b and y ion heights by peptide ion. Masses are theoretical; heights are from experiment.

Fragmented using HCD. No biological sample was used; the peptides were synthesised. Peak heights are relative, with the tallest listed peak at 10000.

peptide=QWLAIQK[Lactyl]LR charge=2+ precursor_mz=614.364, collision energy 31
[175.119, 2744] [y1]
[288.203, 1265] [y2]
[308.692, 50] [y4(2+)]
[315.145, 2417] [b2]
[365.235, 123] [y5(2+)]
[400.753, 67] [y6(2+)]
[428.229, 1412] [b3]
[457.295, 23] [y7(2+)]
[488.319, 1683] [y3]
[499.266, 280] [b4]
[527.308, 24] [b8(2+)]
[612.350, 65] [b5]
[616.378, 6289] [y4]
[729.462, 6191] [y5]
[800.499, 10000] [y6]
[913.583, 7583] [y7]
[940.525, 30] [b7]
[1053.609, 10] [b8]
[1099.662, 442] [y8]

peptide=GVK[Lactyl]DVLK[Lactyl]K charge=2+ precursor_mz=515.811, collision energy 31
[147.113, 4534] [y1]
[157.097, 5928] [b2]
[347.229, 6079] [y2]
[357.213, 2847] [b3]
[437.766, 8369] [y6(2+)]
[460.313, 3840] [y3]
[472.240, 1180] [b4]
[487.300, 1559] [y7(2+)]
[559.381, 3770] [y4]
[571.309, 333] [b5]
[674.408, 10000] [y5]
[684.393, 752] [b6]
[874.524, 9443] [y6]
[884.509, 393] [b7]

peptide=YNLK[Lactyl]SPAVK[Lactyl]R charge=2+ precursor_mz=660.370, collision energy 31
[175.119, 2668] [y1]
[278.114, 7490] [b2]
[321.700, 86] [y5(2+)]
[365.216, 158] [y6(2+)]
[375.235, 1194] [y2]
[388.203, 27] [b6(2+)]
[391.198, 1783] [b3]
[465.274, 70] [y7(2+)]
[473.256, 12] [b8(2+)]
[521.816, 164] [y8(2+)]
[545.341, 550] [y4]
[573.314, 46] [b9(2+)]
[591.314, 382] [b4]
[642.393, 7300] [y5]
[678.346, 194] [b5]
[729.425, 10000] [y6]
[775.398, 34] [b6]
[929.541, 4180] [y7]
[1042.625, 2607] [y8]
[1145.620, 20] [b9]
[1156.668, 218] [y9]

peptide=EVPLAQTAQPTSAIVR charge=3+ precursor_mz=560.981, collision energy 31
[175.119, 6772] [y1]
[229.118, 2598] [b2]
[273.174, 402] [y5(2+)]
[274.187, 2502] [y2]
[326.171, 501] [b3]
[372.224, 3738] [y7(2+)]
[387.271, 681] [y3]
[436.253, 550] [y8(2+)]
[439.255, 20] [b4]
[458.309, 985] [y4]
[510.292, 652] [b5]
[545.341, 3062] [y5]
[586.325, 130] [y11(2+)]
[621.844, 199] [y12(2+)]
[638.351, 678] [b6]
[646.388, 1495] [y6]
[678.386, 1064] [y13(2+)]
[739.398, 236] [b7]
[743.441, 10000] [y7]
[810.436, 309] [b8]
[871.500, 1196] [y8]
[938.494, 544] [b9]
[942.537, 85] [y9]
[1043.584, 845] [y10]
[1171.643, 455] [y11]
[1242.680, 176] [y12]

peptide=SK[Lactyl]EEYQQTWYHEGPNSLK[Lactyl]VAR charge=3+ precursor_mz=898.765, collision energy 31
[175.119, 3120] [y1]
[246.156, 961] [y2]
[273.174, 27] [y4(2+)]
[288.155, 10000] [b2]
[329.716, 169] [y5(2+)]
[345.224, 1068] [y3]
[417.198, 6226] [b3]
[478.780, 181] [y8(2+)]
[483.214, 256] [b7(2+)]
[507.291, 156] [y9(2+)]
[545.341, 588] [y4]
[546.241, 1672] [b4]
[571.812, 310] [y10(2+)]
[640.341, 2412] [y11(2+)]
[658.425, 63] [y5]
[708.309, 205] [b10(2+)]
[709.304, 656] [b5]
[721.873, 847] [y12(2+)]
[745.457, 232] [y6]
[814.913, 1403] [y13(2+)]
[837.362, 181] [b6]
[859.500, 539] [y7]
[865.436, 1582] [y14(2+)]
[929.466, 1108] [y15(2+)]
[956.552, 1599] [y8]
[965.421, 223] [b7]
[993.495, 554] [y16(2+)]
[1013.574, 3496] [y9]
[1075.027, 3174] [y17(2+)]
[1139.548, 3057] [y18(2+)]
[1142.616, 3208] [y10]
[1204.069, 5859] [y19(2+)]
[1252.548, 135] [b9]
[1260.588, 152] [b20(2+)]
[1279.675, 2820] [y11]
[1442.739, 1543] [y12]
[1628.818, 605] [y13]
[1729.866, 263] [y14]

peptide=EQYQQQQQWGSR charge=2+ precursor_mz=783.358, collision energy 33
[175.119, 1947] [y1]
[258.108, 5293] [b2]
[262.151, 1580] [y2]
[319.172, 7432] [y3]
[421.172, 735] [b3]
[505.252, 6899] [y4]
[549.230, 305] [b4]
[573.276, 123] [y9(2+)]
[633.310, 4441] [y5]
[677.289, 363] [b5]
[761.369, 6372] [y6]
[805.348, 198] [b6]
[889.427, 8218] [y7]
[1017.486, 10000] [y8]
[1145.545, 6152] [y9]
[1308.608, 6782] [y10]

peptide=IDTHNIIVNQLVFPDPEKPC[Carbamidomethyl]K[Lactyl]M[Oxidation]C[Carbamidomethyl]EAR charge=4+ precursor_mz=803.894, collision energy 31
[175.119, 4958] [y1]
[188.103, 219] [y3(2+)]
[229.118, 2024] [b2]
[246.156, 1821] [y2]
[330.166, 896] [b3]
[347.680, 768] [b6(2+)]
[375.199, 739] [y3]
[404.222, 778] [b7(2+)]
[453.756, 346] [b8(2+)]
[467.225, 253] [b4]
[510.777, 1835] [b9(2+)]
[535.229, 385] [y4]
[574.807, 6597] [b10(2+)]
[581.268, 2715] [b5]
[631.349, 4487] [b11(2+)]
[651.295, 156] [y15(3+)]
[694.352, 2791] [b6]
[724.388, 1158] [b19(3+)]
[754.417, 267] [b13(2+)]
[802.713, 779] [y19(3+)]
[802.943, 77] [b14(2+)]
[804.844, 10000] [y12(2+)]
[807.436, 5146] [b7]
[840.408, 487] [y20(3+)]
[844.437, 897] [b21(3+)]
[882.381, 101] [y6]
[893.449, 372] [b22(3+)]
[906.504, 2705] [b8]
[976.439, 156] [y15(2+)]
[995.486, 163] [y24(3+)]
[1020.547, 5972] [b9]
[1148.606, 2612] [b10]
[1154.032, 238] [y18(2+)]
[1166.094, 1404] [b20(2+)]
[1203.566, 525] [y19(2+)]
[1316.650, 196] [y21(2+)]
[1360.758, 372] [b12]
[1373.672, 134] [y22(2+)]
[1419.685, 630] [b23(2+)]

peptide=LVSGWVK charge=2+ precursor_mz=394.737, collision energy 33
[147.113, 10000] [y1]
[213.160, 3945] [b2]
[246.181, 6973] [y2]
[432.261, 1107] [y3]
[489.282, 1004] [y4]
[576.314, 7588] [y5]
[675.382, 2291] [y6]

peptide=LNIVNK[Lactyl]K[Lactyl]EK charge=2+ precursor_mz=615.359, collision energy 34
[147.113, 10000] [y1]
[228.134, 6489] [b2]
[276.155, 347] [y2]
[341.218, 1088] [b3]
[476.271, 1244] [y3]
[676.388, 584] [y4]
[790.430, 1884] [y5]
[889.499, 1848] [y6]
[1002.583, 477] [y7]

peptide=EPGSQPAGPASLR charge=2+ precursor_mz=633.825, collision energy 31
[175.119, 4026] [y1]
[227.103, 1833] [b2]
[284.124, 309] [b3]
[288.203, 402] [y2]
[375.235, 1610] [y3]
[384.722, 781] [y8(2+)]
[448.751, 138] [y9(2+)]
[492.267, 52] [y10(2+)]
[543.325, 598] [y5]
[569.304, 526] [y12(2+)]
[596.267, 40] [b6]
[600.346, 1519] [y6]
[667.305, 183] [b7]
[671.383, 1075] [y7]
[768.436, 10000] [y8]
[821.379, 26] [b9]
[896.495, 853] [y9]
[1040.548, 232] [y11]

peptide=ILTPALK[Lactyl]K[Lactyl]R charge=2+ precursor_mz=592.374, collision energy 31
[175.119, 5571] [y1]
[227.175, 9995] [b2]
[328.223, 2776] [b3]
[344.721, 403] [y4(2+)]
[375.235, 1230] [y2]
[380.240, 1184] [y5(2+)]
[428.766, 6851] [y6(2+)]
[479.290, 3577] [y7(2+)]
[496.313, 421] [b5]
[688.435, 2593] [y4]
[759.472, 2362] [y5]
[856.525, 10000] [y6]
[957.573, 3459] [y7]
[1070.657, 936] [y8]

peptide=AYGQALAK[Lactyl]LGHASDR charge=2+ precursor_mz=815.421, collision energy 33
[175.119, 1738] [y1]
[235.108, 2725] [b2]
[290.146, 317] [y2]
[292.129, 561] [b3]
[377.178, 1132] [y3]
[420.188, 1274] [b4]
[448.215, 1809] [y4]
[478.251, 260] [y8(2+)]
[491.225, 1210] [b5]
[513.770, 580] [y9(2+)]
[570.312, 688] [y10(2+)]
[585.274, 1749] [y5]
[604.309, 551] [b6]
[605.831, 656] [y11(2+)]
[642.295, 5767] [y6]
[669.860, 225] [y12(2+)]
[675.346, 358] [b7]
[698.371, 1759] [y13(2+)]
[755.379, 5342] [y7]
[779.902, 464] [y14(2+)]
[875.462, 355] [b8]
[955.496, 4849] [y8]
[988.546, 174] [b9]
[1026.533, 10000] [y9]
[1139.617, 6006] [y10]
[1182.627, 902] [b11]
[1210.654, 4902] [y11]
[1253.664, 151] [b12]
[1338.712, 301] [y12]
[1395.734, 1884] [y13]
[1455.723, 202] [b14]

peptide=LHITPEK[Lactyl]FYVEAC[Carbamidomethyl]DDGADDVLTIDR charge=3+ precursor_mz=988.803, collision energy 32
[175.119, 10000] [y1]
[251.150, 1877] [b2]
[290.146, 2306] [y2]
[364.234, 1733] [b3]
[403.230, 4863] [y3]
[446.250, 916] [b7(2+)]
[465.282, 1663] [b4]
[504.278, 6572] [y4]
[519.785, 6562] [b8(2+)]
[601.316, 2539] [b9(2+)]
[617.362, 4651] [y5]
[691.377, 191] [b6]
[715.372, 750] [b11(2+)]
[716.430, 1917] [y6]
[831.457, 1159] [y7]
[891.493, 3596] [b7]
[946.484, 5859] [y8]
[1017.521, 2098] [y9]
[1038.562, 3643] [b8]
[1074.543, 378] [y10]
[1201.625, 1655] [b9]
[1231.065, 437] [b21(2+)]
[1300.694, 1660] [b10]
[1304.596, 928] [y12]
[1429.736, 320] [b11]
[1464.627, 1755] [y13]
[1500.773, 287] [b12]
[1660.804, 196] [b13]

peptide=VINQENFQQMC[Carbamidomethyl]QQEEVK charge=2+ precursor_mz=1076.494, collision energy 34
[147.113, 5381] [y1]
[213.160, 7710] [b2]
[246.181, 6191] [y2]
[327.203, 3521] [b3]
[375.224, 1711] [y3]
[455.261, 1622] [b4]
[504.266, 5039] [y4]
[584.304, 4800] [b5]
[632.325, 2646] [y5]
[760.384, 3154] [y6]
[845.415, 4128] [b7]
[920.414, 10000] [y7]
[1051.455, 9668] [y8]
[1179.513, 6836] [y9]
[1307.572, 5186] [y10]
[1454.640, 3960] [y11]
[1568.683, 4663] [y12]